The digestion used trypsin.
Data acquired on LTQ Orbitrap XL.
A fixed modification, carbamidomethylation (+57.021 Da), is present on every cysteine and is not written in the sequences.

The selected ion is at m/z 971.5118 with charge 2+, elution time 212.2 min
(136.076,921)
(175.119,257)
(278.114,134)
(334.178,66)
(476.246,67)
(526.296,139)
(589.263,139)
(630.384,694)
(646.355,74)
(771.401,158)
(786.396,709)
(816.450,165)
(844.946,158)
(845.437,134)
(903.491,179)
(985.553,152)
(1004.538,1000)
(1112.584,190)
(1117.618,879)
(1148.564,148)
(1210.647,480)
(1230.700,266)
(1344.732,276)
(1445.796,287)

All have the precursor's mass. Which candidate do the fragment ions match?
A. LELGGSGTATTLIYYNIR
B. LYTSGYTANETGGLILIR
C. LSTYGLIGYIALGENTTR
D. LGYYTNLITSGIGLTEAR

LGYYTNLITSGIGLTEAR, labeled D. Series b and y, matched ions: 2 for A, 1 for B, 1 for C and 11 for D.

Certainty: 90%
Marked peaks:
* 1004.538 = y10
* 136.076 = imm(Y)
* 1117.618 = y11
* 1445.796 = y14
* 1344.732 = y13
* 1230.700 = y12
* 175.119 = y1
* 903.491 = y9
* 816.450 = y8
* 646.355 = y6
* 476.246 = y4
* 334.178 = b3